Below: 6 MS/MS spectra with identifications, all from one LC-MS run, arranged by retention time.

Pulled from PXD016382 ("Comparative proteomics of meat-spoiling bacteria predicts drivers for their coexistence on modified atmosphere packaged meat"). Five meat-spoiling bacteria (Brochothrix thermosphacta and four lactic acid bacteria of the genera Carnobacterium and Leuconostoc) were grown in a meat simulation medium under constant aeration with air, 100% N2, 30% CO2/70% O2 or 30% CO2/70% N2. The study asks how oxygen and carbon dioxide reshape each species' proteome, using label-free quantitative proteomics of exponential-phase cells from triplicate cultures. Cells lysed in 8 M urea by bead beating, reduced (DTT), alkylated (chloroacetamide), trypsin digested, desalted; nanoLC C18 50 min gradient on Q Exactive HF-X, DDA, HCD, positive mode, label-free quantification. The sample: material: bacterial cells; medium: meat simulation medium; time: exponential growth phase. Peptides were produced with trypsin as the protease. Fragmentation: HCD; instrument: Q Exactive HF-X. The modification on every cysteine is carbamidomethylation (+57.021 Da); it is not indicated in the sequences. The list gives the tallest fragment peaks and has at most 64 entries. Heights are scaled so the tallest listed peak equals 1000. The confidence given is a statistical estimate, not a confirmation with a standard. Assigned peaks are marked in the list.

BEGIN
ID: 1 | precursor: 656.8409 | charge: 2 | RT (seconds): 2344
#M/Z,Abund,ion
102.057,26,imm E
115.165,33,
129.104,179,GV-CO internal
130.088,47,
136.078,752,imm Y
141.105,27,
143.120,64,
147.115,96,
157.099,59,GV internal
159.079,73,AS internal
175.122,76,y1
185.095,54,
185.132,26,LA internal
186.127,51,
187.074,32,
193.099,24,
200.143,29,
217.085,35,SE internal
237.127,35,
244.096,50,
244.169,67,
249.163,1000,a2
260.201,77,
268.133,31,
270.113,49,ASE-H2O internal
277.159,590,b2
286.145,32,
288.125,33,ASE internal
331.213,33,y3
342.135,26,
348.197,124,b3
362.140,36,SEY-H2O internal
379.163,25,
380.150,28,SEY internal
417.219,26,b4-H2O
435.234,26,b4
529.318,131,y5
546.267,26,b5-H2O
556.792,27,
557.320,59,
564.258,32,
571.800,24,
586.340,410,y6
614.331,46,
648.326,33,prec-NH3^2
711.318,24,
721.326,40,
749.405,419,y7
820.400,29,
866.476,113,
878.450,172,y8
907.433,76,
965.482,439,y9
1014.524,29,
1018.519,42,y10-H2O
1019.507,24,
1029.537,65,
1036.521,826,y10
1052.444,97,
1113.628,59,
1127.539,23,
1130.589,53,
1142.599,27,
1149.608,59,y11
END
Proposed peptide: YLASEYGPTGVR
Reliability: secure, 99%
Protein: Enoyl-[acyl-carrier-protein] reductase [NADH] (fabI, A0A1D2KV25); Residues: 178-189; Protein's organism: Brochothrix thermosphacta

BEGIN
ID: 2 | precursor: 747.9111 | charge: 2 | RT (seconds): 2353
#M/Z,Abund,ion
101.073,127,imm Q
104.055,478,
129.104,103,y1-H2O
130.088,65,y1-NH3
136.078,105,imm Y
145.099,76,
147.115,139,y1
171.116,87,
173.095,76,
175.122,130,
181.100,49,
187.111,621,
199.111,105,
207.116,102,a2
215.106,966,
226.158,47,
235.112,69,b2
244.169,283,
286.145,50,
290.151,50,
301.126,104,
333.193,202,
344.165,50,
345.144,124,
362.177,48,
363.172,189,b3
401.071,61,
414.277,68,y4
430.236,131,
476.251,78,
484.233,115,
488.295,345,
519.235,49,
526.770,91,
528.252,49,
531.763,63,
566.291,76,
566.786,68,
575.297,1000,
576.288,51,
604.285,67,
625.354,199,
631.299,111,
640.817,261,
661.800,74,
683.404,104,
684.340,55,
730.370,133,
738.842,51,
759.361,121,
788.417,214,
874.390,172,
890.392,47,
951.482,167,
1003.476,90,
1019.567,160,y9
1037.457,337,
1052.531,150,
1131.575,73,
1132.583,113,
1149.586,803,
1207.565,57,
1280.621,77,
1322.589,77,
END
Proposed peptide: AYQISQFDKPVAK
Reliability: probable, 90%
Protein: Aspartyl/glutamyl-tRNA(Asn/Gln) amidotransferase subunit B (gatB, A0A1D2LXJ6); Residues: 89-101; Protein's organism: Brochothrix thermosphacta

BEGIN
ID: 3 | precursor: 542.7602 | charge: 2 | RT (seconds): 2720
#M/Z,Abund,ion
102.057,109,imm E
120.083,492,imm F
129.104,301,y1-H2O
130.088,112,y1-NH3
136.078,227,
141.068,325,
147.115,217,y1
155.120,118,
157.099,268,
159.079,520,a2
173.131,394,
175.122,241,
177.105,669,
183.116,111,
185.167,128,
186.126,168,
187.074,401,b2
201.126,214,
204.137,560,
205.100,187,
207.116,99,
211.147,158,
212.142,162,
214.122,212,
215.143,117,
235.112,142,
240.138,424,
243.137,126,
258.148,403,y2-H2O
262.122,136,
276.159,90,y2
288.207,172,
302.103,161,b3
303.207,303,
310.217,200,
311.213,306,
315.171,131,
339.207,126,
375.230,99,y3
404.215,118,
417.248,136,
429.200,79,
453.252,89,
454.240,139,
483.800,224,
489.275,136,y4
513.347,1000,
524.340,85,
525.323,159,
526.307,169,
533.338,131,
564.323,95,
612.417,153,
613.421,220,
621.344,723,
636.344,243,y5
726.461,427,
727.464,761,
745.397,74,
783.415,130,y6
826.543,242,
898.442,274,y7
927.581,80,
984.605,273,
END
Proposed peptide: GEDFFNVEK
Reliability: secure, 99%
Protein: Polyisoprenoid-binding protein (BTBSAS_160019, A0A1D2LJM3); Residues: 72-80; Protein's organism: Brochothrix thermosphacta
Apparently also in the isolation window: VGTVNVPLVGK, 2+, precursor 541.84. Ions: b2 157.099, y2 204.137, y3 303.207, y5 513.347, y6 612.417, y7 726.461

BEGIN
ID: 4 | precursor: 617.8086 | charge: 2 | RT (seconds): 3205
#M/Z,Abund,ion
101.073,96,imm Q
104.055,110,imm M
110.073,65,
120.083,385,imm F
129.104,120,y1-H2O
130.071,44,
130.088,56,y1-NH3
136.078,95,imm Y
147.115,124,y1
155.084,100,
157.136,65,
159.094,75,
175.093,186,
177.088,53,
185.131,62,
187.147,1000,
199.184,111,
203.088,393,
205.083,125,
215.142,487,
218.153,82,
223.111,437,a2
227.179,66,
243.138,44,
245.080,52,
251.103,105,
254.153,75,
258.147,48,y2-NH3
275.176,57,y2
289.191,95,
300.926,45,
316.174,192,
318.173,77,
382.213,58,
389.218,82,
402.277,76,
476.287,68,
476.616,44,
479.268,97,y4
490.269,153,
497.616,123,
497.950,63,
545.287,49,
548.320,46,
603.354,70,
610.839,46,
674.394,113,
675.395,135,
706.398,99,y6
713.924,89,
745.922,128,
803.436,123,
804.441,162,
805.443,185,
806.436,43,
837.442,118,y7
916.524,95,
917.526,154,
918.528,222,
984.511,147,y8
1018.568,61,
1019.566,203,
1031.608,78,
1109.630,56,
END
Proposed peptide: SYFMNIGFQK
Reliability: secure, 99%

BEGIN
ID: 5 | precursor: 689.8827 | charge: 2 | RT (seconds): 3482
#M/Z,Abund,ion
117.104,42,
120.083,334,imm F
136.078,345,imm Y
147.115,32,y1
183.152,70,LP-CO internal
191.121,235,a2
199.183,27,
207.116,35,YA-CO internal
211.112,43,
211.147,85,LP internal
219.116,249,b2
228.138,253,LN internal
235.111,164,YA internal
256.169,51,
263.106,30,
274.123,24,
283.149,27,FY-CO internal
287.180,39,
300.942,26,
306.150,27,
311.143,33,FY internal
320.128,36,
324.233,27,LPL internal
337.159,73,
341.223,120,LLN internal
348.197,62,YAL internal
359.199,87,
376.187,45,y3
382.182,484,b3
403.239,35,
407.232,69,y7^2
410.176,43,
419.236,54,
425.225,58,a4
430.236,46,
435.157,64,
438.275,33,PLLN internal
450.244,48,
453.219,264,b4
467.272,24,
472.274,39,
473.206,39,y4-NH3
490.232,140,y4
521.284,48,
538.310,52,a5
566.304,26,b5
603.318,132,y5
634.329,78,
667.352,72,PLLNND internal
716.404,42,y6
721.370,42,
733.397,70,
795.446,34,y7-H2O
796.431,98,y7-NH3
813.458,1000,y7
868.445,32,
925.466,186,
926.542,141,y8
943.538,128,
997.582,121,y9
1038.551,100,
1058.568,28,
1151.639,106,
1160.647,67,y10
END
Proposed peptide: AFYALPLLNNDK
Reliability: secure, 99%
Protein: DNA polymerase I (polA, A0A1D2LXK9); Residues: 18-29; Protein's organism: Brochothrix thermosphacta
Apparently also in the isolation window: DGFDPIVGFAPDK, 2+, precursor 689.35. Ions: b3 320.128, y3 359.199, y4 430.236, b4 435.157, y6 634.329, y7 733.397, y9 943.538, y10 1058.568

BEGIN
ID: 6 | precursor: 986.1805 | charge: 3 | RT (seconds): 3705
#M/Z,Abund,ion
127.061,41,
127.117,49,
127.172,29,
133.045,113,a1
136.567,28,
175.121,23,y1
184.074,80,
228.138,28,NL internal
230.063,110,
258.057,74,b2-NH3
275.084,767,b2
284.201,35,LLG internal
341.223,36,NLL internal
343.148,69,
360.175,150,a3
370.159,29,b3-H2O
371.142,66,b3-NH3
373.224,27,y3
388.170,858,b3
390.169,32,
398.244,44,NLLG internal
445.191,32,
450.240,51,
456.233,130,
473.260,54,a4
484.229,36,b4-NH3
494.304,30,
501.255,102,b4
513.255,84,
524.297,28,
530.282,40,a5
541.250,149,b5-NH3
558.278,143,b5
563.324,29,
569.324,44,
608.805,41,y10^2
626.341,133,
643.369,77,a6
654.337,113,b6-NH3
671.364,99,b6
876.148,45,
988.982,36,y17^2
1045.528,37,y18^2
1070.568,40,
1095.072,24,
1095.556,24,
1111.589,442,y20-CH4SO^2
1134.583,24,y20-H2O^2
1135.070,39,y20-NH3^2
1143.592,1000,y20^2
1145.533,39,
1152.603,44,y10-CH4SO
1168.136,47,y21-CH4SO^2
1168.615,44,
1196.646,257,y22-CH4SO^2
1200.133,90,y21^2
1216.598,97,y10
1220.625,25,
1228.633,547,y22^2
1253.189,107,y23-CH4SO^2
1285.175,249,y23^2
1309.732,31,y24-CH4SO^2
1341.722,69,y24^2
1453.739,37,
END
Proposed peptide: CNLLGLPVITATQMLDSM(ox)QNNPRPTR
Reliability: probable, 90%
Protein: Pyruvate kinase (pyk, A0A1D2LXA8); Residues: 268-293; Protein's organism: Brochothrix thermosphacta